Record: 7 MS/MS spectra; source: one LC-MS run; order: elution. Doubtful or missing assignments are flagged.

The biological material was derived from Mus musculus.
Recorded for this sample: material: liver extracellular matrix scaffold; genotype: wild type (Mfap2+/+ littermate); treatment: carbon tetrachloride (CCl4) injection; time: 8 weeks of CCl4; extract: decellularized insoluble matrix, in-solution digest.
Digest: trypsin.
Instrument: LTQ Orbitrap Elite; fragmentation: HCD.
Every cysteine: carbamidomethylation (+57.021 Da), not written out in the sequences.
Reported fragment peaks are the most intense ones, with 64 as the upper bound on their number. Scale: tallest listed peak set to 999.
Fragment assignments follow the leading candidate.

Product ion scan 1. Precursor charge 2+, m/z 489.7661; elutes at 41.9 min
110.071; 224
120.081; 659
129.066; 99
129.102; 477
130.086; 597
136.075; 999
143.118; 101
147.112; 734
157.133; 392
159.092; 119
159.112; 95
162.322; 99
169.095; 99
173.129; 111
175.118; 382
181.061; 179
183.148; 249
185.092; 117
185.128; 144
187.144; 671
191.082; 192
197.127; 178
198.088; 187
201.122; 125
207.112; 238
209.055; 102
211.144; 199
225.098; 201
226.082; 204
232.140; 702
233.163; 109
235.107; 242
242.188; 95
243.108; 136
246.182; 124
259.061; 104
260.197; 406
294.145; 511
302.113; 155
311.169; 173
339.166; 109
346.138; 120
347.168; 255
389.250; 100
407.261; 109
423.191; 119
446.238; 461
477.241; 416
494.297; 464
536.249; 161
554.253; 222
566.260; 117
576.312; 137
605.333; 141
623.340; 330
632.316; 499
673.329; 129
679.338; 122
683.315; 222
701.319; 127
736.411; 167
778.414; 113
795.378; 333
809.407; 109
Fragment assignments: 147.112 [y1] | 260.197 [y2] | 407.261 [y3] | 494.297 [y4] | 623.340 [y5] | 243.108 [b2] | 129.102 [y1-H2O] | 130.086 [y1-NH3] | 242.188 [y2-H2O] | 605.333 [y5-H2O] | 225.098 [b2-H2O] | 226.082 [b2-NH3] | 339.166 [b3-NH3] | 554.253 [b5-H2O] | 701.319 [b6-H2O] | 120.081 [imm F]
Candidates, best first: {"QNLESFIK": 0.99}

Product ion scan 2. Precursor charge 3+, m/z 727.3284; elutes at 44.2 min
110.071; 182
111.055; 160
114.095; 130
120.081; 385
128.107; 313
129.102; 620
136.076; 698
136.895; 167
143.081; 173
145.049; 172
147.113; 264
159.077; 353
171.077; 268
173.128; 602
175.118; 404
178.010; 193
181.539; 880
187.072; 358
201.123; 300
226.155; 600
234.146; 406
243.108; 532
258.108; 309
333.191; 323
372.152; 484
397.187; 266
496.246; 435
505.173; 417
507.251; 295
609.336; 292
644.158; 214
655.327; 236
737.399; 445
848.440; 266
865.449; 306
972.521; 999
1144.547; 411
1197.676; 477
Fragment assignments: 175.118 [y1] | 333.191 [y3] | 496.246 [y4] | 609.336 [y5] | 737.399 [y6] | 865.449 [y7] | 243.108 [b2] | 372.152 [b3] | 848.440 [y7-NH3] | 505.173 [int CTQD] | 136.076 [imm Y]
Candidates, best first: {"NQEYICTQDYQQLYGTR": 0.99}

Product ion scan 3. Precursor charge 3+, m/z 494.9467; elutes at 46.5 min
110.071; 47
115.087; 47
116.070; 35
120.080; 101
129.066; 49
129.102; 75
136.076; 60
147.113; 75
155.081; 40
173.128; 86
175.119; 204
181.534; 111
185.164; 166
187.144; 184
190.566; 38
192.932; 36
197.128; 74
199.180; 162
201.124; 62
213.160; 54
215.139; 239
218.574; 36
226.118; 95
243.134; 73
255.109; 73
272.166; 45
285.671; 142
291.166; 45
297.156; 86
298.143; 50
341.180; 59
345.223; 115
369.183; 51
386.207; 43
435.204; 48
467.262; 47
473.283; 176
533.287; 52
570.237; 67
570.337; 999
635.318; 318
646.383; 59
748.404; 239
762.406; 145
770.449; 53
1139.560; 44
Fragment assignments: 175.119 [y1] | 345.223 [y3] | 473.283 [y4] | 570.337 [y5] | 285.671 [y5++] | 770.449 [y7] | 213.160 [b2] | 467.262 [b5-H2O] | 185.164 [a2] | 297.156 [int PQA]
Candidates, best first: {"VIQGSLDSLPQAVR": 0.90}

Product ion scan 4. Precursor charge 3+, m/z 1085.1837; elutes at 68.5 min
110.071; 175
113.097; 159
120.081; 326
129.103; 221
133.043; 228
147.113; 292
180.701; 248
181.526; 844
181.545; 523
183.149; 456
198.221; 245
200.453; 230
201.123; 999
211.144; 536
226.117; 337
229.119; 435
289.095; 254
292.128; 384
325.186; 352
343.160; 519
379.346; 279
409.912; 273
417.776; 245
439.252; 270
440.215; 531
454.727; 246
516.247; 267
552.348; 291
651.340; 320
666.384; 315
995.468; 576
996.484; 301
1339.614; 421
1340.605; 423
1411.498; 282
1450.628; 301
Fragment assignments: 147.113 [y1] | 651.340 [y5] | 454.727 [y7++] | 995.468 [y8] | 1339.614 [y12] | 229.119 [b2] | 343.160 [b3] | 440.215 [b4] | 666.384 [b6] | 129.103 [y1-H2O] | 1450.628 [y13-NH3] | 201.123 [a2] | 183.149 [int PL-CO] | 211.144 [int PL] | 289.095 [int CQ] | 292.128 [int QY] | 325.186 [int LNP] | 120.081 [imm F] | 133.043 [imm C(cam)]
Candidates, best first: {"DLNPLILSNCQYQVQQGGETSQEFDLEK": 0.90}

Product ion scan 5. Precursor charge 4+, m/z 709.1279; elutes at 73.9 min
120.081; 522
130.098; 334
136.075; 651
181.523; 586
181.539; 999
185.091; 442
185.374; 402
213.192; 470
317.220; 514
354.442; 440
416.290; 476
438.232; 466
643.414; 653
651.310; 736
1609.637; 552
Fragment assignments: 317.220 [y3] | 416.290 [y4] | 643.414 [y6] | 651.310 [b6] | 185.091 [int PS] | 120.081 [imm F] | 136.075 [imm Y]
Candidates, best first: {"VPSGFYVGSYVHGVTQSPSLQNLVLGK": 0.60}

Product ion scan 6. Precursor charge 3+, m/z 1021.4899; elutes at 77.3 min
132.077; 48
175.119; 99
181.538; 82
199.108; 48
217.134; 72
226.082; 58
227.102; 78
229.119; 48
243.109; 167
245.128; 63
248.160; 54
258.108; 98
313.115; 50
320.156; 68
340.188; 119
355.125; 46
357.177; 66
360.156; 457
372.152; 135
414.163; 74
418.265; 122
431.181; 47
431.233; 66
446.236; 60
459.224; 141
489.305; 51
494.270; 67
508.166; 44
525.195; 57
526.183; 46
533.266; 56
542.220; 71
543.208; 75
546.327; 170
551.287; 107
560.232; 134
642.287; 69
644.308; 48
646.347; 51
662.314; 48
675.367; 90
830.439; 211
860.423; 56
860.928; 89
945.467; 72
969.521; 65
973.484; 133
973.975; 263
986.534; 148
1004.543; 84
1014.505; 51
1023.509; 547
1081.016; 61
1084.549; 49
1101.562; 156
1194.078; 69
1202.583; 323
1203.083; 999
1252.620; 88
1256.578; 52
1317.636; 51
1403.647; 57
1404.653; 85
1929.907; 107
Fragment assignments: 175.119 [y1] | 446.236 [y4] | 533.266 [y5] | 646.347 [y6] | 830.439 [y8] | 986.534 [y9] | 1101.562 [y10] | 551.287 [y10++] | 860.423 [y15++] | 973.484 [y17++] | 1202.583 [y21++] | 431.181 [b4] | 560.232 [b5] | 245.128 [y2-NH3] | 969.521 [y9-NH3] | 1084.549 [y10-NH3] | 1256.578 [y12-NH3] | 1403.647 [y13-NH3] | 1014.505 [y18-NH3++] | 1194.078 [y21-NH3++] | 414.163 [b4-NH3] | 542.220 [b5-H2O] | 543.208 [b5-NH3] | 340.188 [int PEL] | 357.177 [int QEV] | 360.156 [int PFD] | 372.152 [int NQE] | 459.224 [int VPFD] | 860.928 [y15++ iso1] | 1404.653 [y13-NH3 iso1]
Candidates, best first: {"TSNQEVPFDVPELWFGDDRPSLSPSSR": 0.90}

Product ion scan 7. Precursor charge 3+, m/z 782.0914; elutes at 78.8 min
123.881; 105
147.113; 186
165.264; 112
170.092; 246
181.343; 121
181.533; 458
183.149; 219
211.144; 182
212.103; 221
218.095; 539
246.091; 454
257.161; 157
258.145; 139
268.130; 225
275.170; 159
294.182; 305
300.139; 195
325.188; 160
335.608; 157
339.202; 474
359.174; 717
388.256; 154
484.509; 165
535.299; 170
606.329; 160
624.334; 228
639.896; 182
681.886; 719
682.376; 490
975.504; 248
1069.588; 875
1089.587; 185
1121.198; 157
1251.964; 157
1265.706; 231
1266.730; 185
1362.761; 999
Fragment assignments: 147.113 [y1] | 275.170 [y2] | 388.256 [y3] | 1069.588 [y9] | 535.299 [y9++] | 1265.706 [y11] | 1362.761 [y12] | 681.886 [y12++] | 246.091 [b2] | 359.174 [b3] | 257.161 [y2-H2O] | 258.145 [y2-NH3] | 218.095 [a2] | 183.149 [int LP-CO] | 211.144 [int LP] | 212.103 [int PN] | 294.182 [int PPV] | 325.188 [int PNL] | 339.202 [int PLQ] | 624.334 [int PSTPLQ]
Candidates, best first: {"NMLPSTPLQPPVPNLLEDIQK": 0.90}